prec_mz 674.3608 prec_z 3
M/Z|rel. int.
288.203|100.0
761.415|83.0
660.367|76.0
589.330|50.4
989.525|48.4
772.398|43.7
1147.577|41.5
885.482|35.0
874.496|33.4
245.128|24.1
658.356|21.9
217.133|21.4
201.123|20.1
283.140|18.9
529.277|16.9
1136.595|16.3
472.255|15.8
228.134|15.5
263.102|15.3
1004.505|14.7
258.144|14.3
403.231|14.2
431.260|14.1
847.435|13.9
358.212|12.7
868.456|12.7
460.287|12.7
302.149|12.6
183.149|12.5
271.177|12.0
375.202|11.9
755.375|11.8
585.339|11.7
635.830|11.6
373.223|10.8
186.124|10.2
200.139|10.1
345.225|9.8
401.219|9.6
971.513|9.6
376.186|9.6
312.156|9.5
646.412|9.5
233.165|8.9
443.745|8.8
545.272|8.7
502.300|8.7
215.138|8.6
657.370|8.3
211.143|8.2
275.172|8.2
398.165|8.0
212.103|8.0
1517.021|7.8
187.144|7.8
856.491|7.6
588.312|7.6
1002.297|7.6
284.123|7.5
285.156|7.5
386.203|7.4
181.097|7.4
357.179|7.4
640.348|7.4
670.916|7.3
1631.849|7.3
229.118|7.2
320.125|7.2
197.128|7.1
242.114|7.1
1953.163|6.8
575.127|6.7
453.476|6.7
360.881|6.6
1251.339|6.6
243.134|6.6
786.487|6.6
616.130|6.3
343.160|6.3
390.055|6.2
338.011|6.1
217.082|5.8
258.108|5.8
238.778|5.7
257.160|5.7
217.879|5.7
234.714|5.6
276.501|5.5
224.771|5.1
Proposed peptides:
#1 DGKPFLNLFDLTASVDLR, very strong
Calculated monoisotopic mass: 2020.0629 Da
Precursor mass error: -1.2 ppm
Matched intensity: 70%
Cleavages seen: 12 of 17
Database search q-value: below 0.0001
Source protein: DNA polymerase III subunit alpha (dnaE, Q8KE50)
Protein positions: 885-902
Organism: Chlorobaculum tepidum
Neutral mass: 2020.061 Da
Fragment annotation:
mz,ion
288.203,y2
403.231,y3
502.300,y4
589.330,y5
660.367,y6
761.415,y7
874.496,y8
989.525,y9
1136.595,y10
545.272,b5
658.356,b6
772.398,b7
885.482,b8
1147.577,b10
271.177,y2-17
386.203,y3-17
856.491,y8-18
971.513,y9-18
283.140,b3-18
284.123,b3-17
640.348,b6-18
755.375,b7-17
868.456,b8-17
186.124,GK internal
187.144,LT-28 internal
197.128,LT-18 internal
200.139,LN-28 internal
201.123,DL-28 internal
215.138,LT internal
217.133,PF-28 internal
228.134,LN internal
229.118,DL internal
245.128,PF internal
258.144,ASV internal
263.102,FD internal
358.212,PFL internal
373.223,KPF internal
375.202,FLN internal
376.186,LFD internal
472.255,PFLN internal
585.339,PFLNL internal

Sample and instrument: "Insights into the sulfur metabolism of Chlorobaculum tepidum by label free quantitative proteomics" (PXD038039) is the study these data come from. The sample under study is from Chlorobaculum tepidum TLS. Conditions of this sample: material: whole cell lysate; time: 20 hours post incubation. Proteins were cut into peptides with trypsin. For these spectra the fragmentation method was HCD.